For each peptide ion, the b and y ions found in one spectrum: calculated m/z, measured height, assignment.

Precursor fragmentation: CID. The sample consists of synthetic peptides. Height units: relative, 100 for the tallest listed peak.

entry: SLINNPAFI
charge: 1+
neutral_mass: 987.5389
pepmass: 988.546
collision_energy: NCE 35
peaks:
- [314.2074, 1, "b(3)"]
- [350.2074, 1, "y(3)"]
- [428.2504, 1, "b(4)"]
- [447.2602, 20, "y(4)"]
- [542.2933, 12, "b(5)"]
- [561.3031, 8, "y(5)"]
- [639.3461, 3, "b(6)"]
- [675.3461, 13, "y(6)"]
- [710.3832, 13, "b(7)"]
- [788.4301, 10, "y(7)"]
- [857.4516, 100, "b(8)"]
- [901.5142, 1, "y(8)"]

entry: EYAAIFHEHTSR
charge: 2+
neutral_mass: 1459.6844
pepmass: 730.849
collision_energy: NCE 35
peaks:
- [262.1510, 2, "y(2)"]
- [293.1132, 2, "b(2)"]
- [363.1987, 6, "y(3)"]
- [364.1503, 7, "b(3)"]
- [383.6832, 4, "y(6)++"]
- [416.7030, 1, "b(7)++"]
- [435.1874, 9, "b(4)"]
- [457.2174, 8, "y(7)++"]
- [481.2243, 1, "b(8)++"]
- [500.2576, 25, "y(4)"]
- [513.7594, 11, "y(8)++"]
- [548.2715, 5, "b(5)"]
- [549.2780, 16, "y(9)++"]
- [549.7538, 5, "b(9)++"]
- [584.7965, 30, "y(10)++"]
- [600.2776, 1, "b(10)++"]
- [629.3002, 27, "y(5)"]
- [643.7936, 1, "b(11)++"]
- [666.3282, 18, "y(11)++"]
- [695.3399, 4, "b(6)"]
- [766.3591, 53, "y(6)"]
- [832.3988, 9, "b(7)"]
- [913.4275, 100, "y(7)"]
- [961.4414, 12, "b(8)"]
- [1026.5116, 27, "y(8)"]
- [1097.5487, 9, "y(9)"]
- [1098.5004, 9, "b(9)"]
- [1168.5858, 5, "y(10)"]
- [1199.5480, 2, "b(10)"]
- [1286.5801, 1, "b(11)"]

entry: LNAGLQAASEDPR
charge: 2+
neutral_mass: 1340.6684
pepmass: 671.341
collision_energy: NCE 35
peaks:
- [228.1343, 4, "b(2)"]
- [272.1717, 97, "y(2)"]
- [299.1714, 4, "b(3)"]
- [356.1928, 4, "b(4)"]
- [387.1987, 7, "y(3)"]
- [437.2067, 1, "y(8)++"]
- [469.2769, 7, "b(5)"]
- [493.7487, 1, "y(9)++"]
- [516.2413, 6, "y(4)"]
- [522.2595, 1, "y(10)++"]
- [557.7780, 9, "y(11)++"]
- [597.3355, 11, "b(6)"]
- [603.2733, 33, "y(5)"]
- [614.7994, 3, "y(12)++"]
- [739.4097, 11, "b(8)"]
- [745.3475, 32, "y(7)"]
- [826.4418, 4, "b(9)"]
- [873.4061, 32, "y(8)"]
- [955.4843, 11, "b(10)"]
- [986.4902, 4, "y(9)"]
- [1043.5116, 11, "y(10)"]
- [1070.5112, 100, "b(11)"]
- [1114.5487, 12, "y(11)"]
- [1167.5641, 1, "b(12)"]
- [1228.5917, 1, "y(12)"]

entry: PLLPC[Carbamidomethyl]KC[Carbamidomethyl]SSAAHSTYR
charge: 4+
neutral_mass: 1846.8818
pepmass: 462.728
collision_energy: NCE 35
peaks:
- [175.1190, 1, "y(1)"]
- [211.1441, 19, "b(2)"]
- [220.1186, 1, "y(3)++"]
- [245.4575, 1, "y(6)+++"]
- [263.6346, 1, "y(4)++"]
- [269.1366, 1, "y(7)+++"]
- [298.1472, 1, "y(8)+++"]
- [324.2282, 12, "b(3)"]
- [327.1579, 1, "y(9)+++"]
- [332.1641, 4, "y(5)++"]
- [338.1823, 1, "y(2)"]
- [355.2069, 1, "b(6)++"]
- [367.6826, 2, "y(6)++"]
- [380.5015, 11, "y(10)+++"]
- [403.2012, 3, "y(7)++"]
- [421.2809, 4, "b(4)"]
- [423.1998, 2, "y(11)+++"]
- [435.2222, 10, "b(7)++"]
- [439.2299, 6, "y(3)"]
- [441.5497, 15, "b(12)+++"]
- [446.7172, 8, "y(8)++"]
- [470.5603, 2, "b(13)+++"]
- [476.5433, 2, "y(12)+++"]
- [478.7383, 4, "b(8)++"]
- [490.2332, 7, "y(9)++"]
- [508.8943, 100, "y(13)+++"]
- [522.2543, 1, "b(9)++"]
- [526.2620, 14, "y(4)"]
- [546.5889, 94, "y(14)+++"]
- [557.7728, 4, "b(10)++"]
- [570.2485, 17, "y(10)++"]
- [581.3116, 8, "b(5)"]
- [584.2836, 24, "y(15)+++"]
- [593.2914, 6, "b(11)++"]
- [634.2960, 2, "y(11)++"]
- [663.3209, 3, "y(5)"]
- [705.3369, 1, "b(13)++"]
- [709.4066, 3, "b(6)"]
- [714.3113, 3, "y(12)++"]
- [734.3580, 1, "y(6)"]
- [762.8378, 7, "y(13)++"]
- [805.3951, 1, "y(7)"]
- [819.3798, 1, "y(14)++"]
- [837.3923, 1, "b(15)++"]
- [869.4372, 1, "b(7)"]
- [892.4272, 1, "y(8)"]
- [979.4592, 1, "y(9)"]
- [1114.5383, 1, "b(10)"]
- [1139.4899, 1, "y(10)"]
- [1185.5754, 1, "b(11)"]

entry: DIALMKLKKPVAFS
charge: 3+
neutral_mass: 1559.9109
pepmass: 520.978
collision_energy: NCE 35
peaks:
- [229.1183, 9, "b(2)"]
- [253.1183, 2, "y(2)"]
- [300.1554, 6, "b(3)"]
- [324.1554, 1, "y(3)"]
- [393.2331, 1, "b(7)++"]
- [413.2395, 2, "b(4)"]
- [423.2238, 15, "y(4)"]
- [445.2789, 3, "y(8)++"]
- [457.2806, 1, "b(8)++"]
- [509.3264, 10, "y(9)++"]
- [520.2766, 1, "y(5)"]
- [544.2800, 1, "b(5)"]
- [569.8545, 1, "b(10)++"]
- [574.8466, 9, "y(10)++"]
- [619.3887, 3, "b(11)++"]
- [631.3887, 22, "y(11)++"]
- [648.3715, 2, "y(6)"]
- [654.9072, 5, "b(12)++"]
- [666.9072, 100, "y(12)++"]
- [672.3749, 2, "b(6)"]
- [723.4493, 1, "y(13)++"]
- [728.4415, 15, "b(13)++"]
- [776.4665, 1, "y(7)"]
- [785.4590, 1, "b(7)"]
- [889.5505, 1, "y(8)"]
- [913.5540, 1, "b(8)"]
- [1017.6455, 1, "y(9)"]
- [1041.6489, 1, "b(9)"]
- [1148.6860, 1, "y(10)"]

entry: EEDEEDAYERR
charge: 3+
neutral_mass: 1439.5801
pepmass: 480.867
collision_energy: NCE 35
peaks:
- [166.1137, 1, "y(2)++"]
- [175.1190, 4, "y(1)"]
- [230.6350, 3, "y(3)++"]
- [259.0925, 4, "b(2)"]
- [312.1666, 14, "y(4)++"]
- [331.2201, 1, "y(2)"]
- [347.6852, 14, "y(5)++"]
- [374.1194, 5, "b(3)"]
- [405.1987, 49, "y(6)++"]
- [469.7200, 100, "y(7)++"]
- [534.2413, 31, "y(8)++"]
- [591.7547, 97, "y(9)++"]
- [623.3260, 1, "y(4)"]
- [633.7415, 2, "b(10)++"]
- [656.2760, 6, "y(10)++"]
- [694.3631, 1, "y(5)"]
- [747.2315, 1, "b(6)"]
- [818.2687, 1, "b(7)"]
- [981.3320, 1, "b(8)"]
- [1110.3745, 1, "b(9)"]

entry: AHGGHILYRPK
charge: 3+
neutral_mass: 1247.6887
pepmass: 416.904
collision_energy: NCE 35
peaks:
- [133.5660, 1, "b(3)++"]
- [147.1128, 1, "y(1)"]
- [162.0768, 1, "b(4)++"]
- [209.1033, 26, "b(2)"]
- [230.6062, 6, "b(5)++"]
- [244.1656, 4, "y(2)"]
- [266.1248, 2, "b(3)"]
- [282.1686, 1, "y(4)++"]
- [287.1483, 23, "b(6)++"]
- [323.1462, 4, "b(4)"]
- [338.7107, 9, "y(5)++"]
- [343.6903, 17, "b(7)++"]
- [400.2667, 9, "y(3)"]
- [425.2219, 6, "b(8)++"]
- [460.2051, 56, "b(5)"]
- [463.7822, 10, "y(7)++"]
- [503.2725, 10, "b(9)++"]
- [520.8036, 100, "y(9)++"]
- [551.7989, 4, "b(10)++"]
- [563.3300, 54, "y(4)"]
- [573.2892, 14, "b(6)"]
- [589.3331, 5, "y(10)++"]
- [676.4141, 43, "y(5)"]
- [686.3733, 1, "b(7)"]
- [789.4981, 5, "y(6)"]
- [849.4366, 1, "b(8)"]
- [1005.5377, 1, "b(9)"]

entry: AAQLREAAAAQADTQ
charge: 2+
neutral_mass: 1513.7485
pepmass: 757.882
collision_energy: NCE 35
peaks:
- [248.1241, 6, "y(2)"]
- [271.1401, 1, "b(3)"]
- [363.1510, 6, "y(3)"]
- [384.2242, 1, "b(4)"]
- [406.2247, 1, "b(8)++"]
- [434.1881, 13, "y(4)"]
- [477.2618, 2, "b(10)++"]
- [540.3253, 6, "b(5)"]
- [541.2911, 6, "b(11)++"]
- [562.2467, 56, "y(5)"]
- [566.2731, 1, "y(11)++"]
- [576.8096, 8, "b(12)++"]
- [633.2839, 48, "y(6)"]
- [634.3231, 21, "b(13)++"]
- [669.3679, 8, "b(6)"]
- [684.8469, 58, "b(14)++"]
- [686.8444, 12, "y(13)++"]
- [704.3210, 35, "y(7)"]
- [722.3630, 2, "y(14)++"]
- [740.4050, 86, "b(7)"]
- [775.3581, 15, "y(8)"]
- [811.4421, 50, "b(8)"]
- [846.3952, 3, "y(9)"]
- [882.4792, 78, "b(9)"]
- [953.5163, 100, "b(10)"]
- [975.4378, 4, "y(10)"]
- [1081.5748, 56, "b(11)"]
- [1131.5389, 3, "y(11)"]
- [1152.6119, 25, "b(12)"]
- [1244.6229, 3, "y(12)"]
- [1267.6389, 15, "b(13)"]
- [1368.6866, 9, "b(14)"]

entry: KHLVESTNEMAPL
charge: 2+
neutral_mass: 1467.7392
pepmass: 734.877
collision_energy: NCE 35
peaks:
- [229.1547, 23, "y(2)"]
- [266.1612, 1, "b(2)"]
- [300.1918, 5, "y(3)"]
- [379.2452, 1, "b(3)"]
- [398.2216, 1, "b(7)++"]
- [431.2323, 1, "y(4)"]
- [455.2431, 1, "b(8)++"]
- [478.3136, 3, "b(4)"]
- [519.7643, 7, "b(9)++"]
- [560.2748, 1, "y(5)"]
- [585.2846, 6, "b(10)++"]
- [607.3562, 5, "b(5)"]
- [620.8032, 21, "b(11)++"]
- [670.8294, 2, "y(12)++"]
- [674.3178, 1, "y(6)"]
- [694.3882, 2, "b(6)"]
- [775.3655, 1, "y(7)"]
- [795.4359, 1, "b(7)"]
- [862.3975, 2, "y(8)"]
- [909.4789, 1, "b(8)"]
- [991.4401, 2, "y(9)"]
- [1038.5215, 3, "b(9)"]
- [1090.5085, 1, "y(10)"]
- [1169.5619, 9, "b(10)"]
- [1203.5925, 1, "y(11)"]
- [1240.5990, 100, "b(11)"]
- [1340.6515, 1, "y(12)"]

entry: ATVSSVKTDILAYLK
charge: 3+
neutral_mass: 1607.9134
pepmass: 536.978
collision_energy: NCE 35
peaks:
- [173.0921, 4, "b(2)"]
- [212.1337, 1, "y(3)++"]
- [247.6523, 1, "y(4)++"]
- [260.1969, 1, "y(2)"]
- [272.1605, 1, "b(3)"]
- [304.1943, 2, "y(5)++"]
- [337.1976, 1, "b(7)++"]
- [359.1925, 2, "b(4)"]
- [360.7364, 1, "y(6)++"]
- [387.7214, 1, "b(8)++"]
- [418.2498, 1, "y(7)++"]
- [423.2602, 3, "y(3)"]
- [445.2349, 4, "b(9)++"]
- [446.2245, 1, "b(5)"]
- [468.7737, 2, "y(8)++"]
- [494.2973, 8, "y(4)"]
- [501.7769, 3, "b(10)++"]
- [532.8212, 1, "y(9)++"]
- [545.2930, 1, "b(6)"]
- [558.3190, 3, "b(11)++"]
- [582.3553, 8, "y(10)++"]
- [593.8375, 2, "b(12)++"]
- [607.3813, 10, "y(5)"]
- [625.8714, 15, "y(11)++"]
- [669.3874, 63, "y(12)++"]
- [673.3879, 1, "b(7)"]
- [675.3692, 1, "b(13)++"]
- [718.9216, 100, "y(13)++"]
- [720.4655, 5, "y(6)"]
- [731.9112, 1, "b(14)++"]
- [769.4454, 5, "y(14)++"]
- [774.4356, 10, "b(8)"]
- [835.4924, 1, "y(7)"]
- [889.4625, 2, "b(9)"]
- [936.5400, 2, "y(8)"]
- [1002.5466, 2, "b(10)"]
- [1115.6306, 1, "b(11)"]
- [1186.6677, 1, "b(12)"]
- [1250.7355, 1, "y(11)"]

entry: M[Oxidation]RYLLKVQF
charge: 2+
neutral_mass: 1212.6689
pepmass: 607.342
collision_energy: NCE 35
peaks:
- [261.1577, 1, "y(4)++"]
- [294.1448, 34, "y(2)"]
- [304.1438, 4, "b(2)"]
- [347.1913, 1, "b(5)++"]
- [374.2418, 2, "y(6)++"]
- [393.2133, 24, "y(3)"]
- [411.2387, 3, "b(6)++"]
- [460.7729, 45, "b(7)++"]
- [521.3082, 56, "y(4)"]
- [524.8022, 76, "b(8)++"]
- [533.8240, 66, "y(8)++"]
- [580.2912, 26, "b(4)"]
- [634.3923, 11, "y(5)"]
- [693.3752, 79, "b(5)"]
- [747.4763, 1, "y(6)"]
- [821.4702, 73, "b(6)"]
- [910.5397, 4, "y(7)"]
- [920.5386, 100, "b(7)"]
- [1048.5972, 3, "b(8)"]
- [1066.6407, 1, "y(8)"]

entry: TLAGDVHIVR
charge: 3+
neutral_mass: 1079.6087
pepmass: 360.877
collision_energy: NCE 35
peaks:
- [175.1190, 1, "y(1)"]
- [194.1394, 1, "y(3)++"]
- [215.1390, 100, "b(2)"]
- [262.6688, 3, "y(4)++"]
- [274.1874, 2, "y(2)"]
- [286.1761, 6, "b(3)"]
- [312.2030, 46, "y(5)++"]
- [343.1976, 2, "b(4)"]
- [347.6796, 1, "b(7)++"]
- [369.7165, 3, "y(6)++"]
- [387.2714, 4, "y(3)"]
- [398.2272, 24, "y(7)++"]
- [404.2216, 1, "b(8)++"]
- [453.7558, 1, "b(9)++"]
- [458.2245, 15, "b(5)"]
- [490.2878, 14, "y(9)++"]
- [524.3303, 4, "y(4)"]
- [557.2930, 1, "b(6)"]
- [623.3987, 1, "y(5)"]
- [694.3519, 1, "b(7)"]
- [738.4257, 1, "y(6)"]
- [795.4471, 1, "y(7)"]

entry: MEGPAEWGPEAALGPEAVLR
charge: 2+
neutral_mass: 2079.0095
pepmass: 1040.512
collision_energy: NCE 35
peaks:
- [288.2030, 1, "y(2)"]
- [318.1118, 1, "b(3)"]
- [387.2714, 2, "y(3)"]
- [415.1646, 1, "b(4)"]
- [458.3085, 7, "y(4)"]
- [486.2017, 3, "b(5)"]
- [563.3168, 1, "y(11)++"]
- [587.3511, 2, "y(5)"]
- [615.2443, 8, "b(6)"]
- [640.3539, 1, "y(13)++"]
- [684.4039, 21, "y(6)"]
- [733.3936, 4, "y(14)++"]
- [741.4254, 69, "y(7)"]
- [801.3236, 23, "b(7)"]
- [833.4334, 1, "y(16)++"]
- [854.5094, 34, "y(8)"]
- [858.3451, 19, "b(8)"]
- [881.9598, 28, "y(17)++"]
- [910.4705, 80, "y(18)++"]
- [925.5466, 33, "y(9)"]
- [955.3978, 5, "b(9)"]
- [996.5837, 18, "y(10)"]
- [1084.4404, 4, "b(10)"]
- [1125.6262, 3, "y(11)"]
- [1155.4775, 12, "b(11)"]
- [1222.6790, 55, "y(12)"]
- [1226.5146, 13, "b(12)"]
- [1279.7004, 100, "y(13)"]
- [1339.5988, 25, "b(13)"]
- [1396.6201, 8, "b(14)"]
- [1465.7798, 50, "y(14)"]
- [1493.6730, 2, "b(15)"]
- [1594.8224, 7, "y(15)"]
- [1622.7156, 1, "b(16)"]
- [1665.8595, 1, "y(16)"]
- [1693.7527, 2, "b(17)"]
- [1762.9122, 1, "y(17)"]
- [1792.8210, 2, "b(18)"]
- [1819.9337, 1, "y(18)"]
- [1905.9052, 5, "b(19)"]
- [1948.9763, 1, "y(19)"]

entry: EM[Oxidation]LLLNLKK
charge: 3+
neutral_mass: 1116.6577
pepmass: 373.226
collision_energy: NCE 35
peaks:
- [147.1128, 1, "y(1)"]
- [251.6710, 31, "y(4)++"]
- [275.2078, 1, "y(2)"]
- [277.0853, 1, "b(2)"]
- [308.2130, 100, "y(5)++"]
- [364.7551, 70, "y(6)++"]
- [388.2918, 1, "y(3)"]
- [390.1693, 1, "b(3)"]
- [421.2971, 62, "y(7)++"]
- [486.2834, 6, "b(8)++"]
- [494.8148, 2, "y(8)++"]
- [502.3347, 1, "y(4)"]
- [503.2534, 2, "b(4)"]
- [615.4188, 1, "y(5)"]
- [616.3375, 1, "b(5)"]
- [728.5029, 1, "y(6)"]
- [730.3804, 1, "b(6)"]
- [843.4645, 1, "b(7)"]